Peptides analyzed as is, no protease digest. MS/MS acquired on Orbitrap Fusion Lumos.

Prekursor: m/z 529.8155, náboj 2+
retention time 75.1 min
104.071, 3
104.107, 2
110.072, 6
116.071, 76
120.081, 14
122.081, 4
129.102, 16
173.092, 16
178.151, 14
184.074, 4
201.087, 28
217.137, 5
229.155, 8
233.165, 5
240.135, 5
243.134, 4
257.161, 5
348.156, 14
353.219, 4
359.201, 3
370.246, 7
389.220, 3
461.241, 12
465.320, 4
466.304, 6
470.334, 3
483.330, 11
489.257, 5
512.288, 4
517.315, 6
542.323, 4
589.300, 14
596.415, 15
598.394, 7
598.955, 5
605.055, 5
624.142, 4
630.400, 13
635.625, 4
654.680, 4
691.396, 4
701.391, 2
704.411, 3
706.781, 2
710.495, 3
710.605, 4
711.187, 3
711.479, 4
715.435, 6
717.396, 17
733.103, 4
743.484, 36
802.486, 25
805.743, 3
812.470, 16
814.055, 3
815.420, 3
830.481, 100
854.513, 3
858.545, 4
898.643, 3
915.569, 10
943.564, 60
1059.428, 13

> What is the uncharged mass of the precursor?
It is 1057.616 Da, since (m/z − 1.00728) × 2 gives that value.

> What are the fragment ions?
116.071 [y1 +P], 229.155 [y2 +L], 470.334 [y4 +KL], 598.394 [y5 +Q], 711.479 [y6 +L], 858.545 [y7 +F], 201.087 [b2 +AE], 348.156 [b3 +F], 461.241 [b4 +L], 589.300 [b5 +Q], 717.396 [b6 +K], 359.201 [b6++], 830.481 [b7 +L], 943.564 [b8 +L], 812.470 [b7-H2O], 173.092 [a2], 802.486 [a7], 915.569 [a8], 257.161 [QK internal], 370.246 [LQK internal], 389.220 [FLQ internal], 483.330 [LQKL internal], 517.315 [FLQK internal], 120.081 [F immonium]

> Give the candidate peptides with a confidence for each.
AEFLQKLLP 0.99

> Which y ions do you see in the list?
y1, y2, y4, y5, y6 and y7.